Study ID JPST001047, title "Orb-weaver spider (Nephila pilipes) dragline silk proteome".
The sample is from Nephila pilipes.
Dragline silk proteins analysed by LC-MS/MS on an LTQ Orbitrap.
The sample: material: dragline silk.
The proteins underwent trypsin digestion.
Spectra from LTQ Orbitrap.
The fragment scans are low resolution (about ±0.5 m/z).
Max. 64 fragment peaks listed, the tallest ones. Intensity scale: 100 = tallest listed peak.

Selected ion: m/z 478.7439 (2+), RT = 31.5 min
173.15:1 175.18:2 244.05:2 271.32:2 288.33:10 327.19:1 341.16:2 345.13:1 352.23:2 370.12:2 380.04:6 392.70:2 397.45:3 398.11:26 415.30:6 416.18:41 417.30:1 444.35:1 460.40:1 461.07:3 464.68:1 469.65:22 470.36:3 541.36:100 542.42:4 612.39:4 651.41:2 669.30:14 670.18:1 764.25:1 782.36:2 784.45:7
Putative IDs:
#1 GN(+0.98)DGAPGVIR | high
Modifications: deamidation on N2
Chemical formula: C39H65N13O15
Precursor error: +1.0 ppm
Cleavages seen: 6 of 9
Protein: Uncharacterized protein (NPIL_72661, A0A8X6MMH5)
Protein positions: 507-516
Taxon: Nephila pilipes
Assigned peaks:
y1 175.18
y2 288.33
b5-H2O 398.11
b5 416.18
b5 M+1 417.30
y4 444.35
parent-H2O^2+ 469.65
y5 541.36
y5 M+1 542.42
y6 612.39
b8 669.30
b8 M+1 670.18
b9 782.36
y8 784.45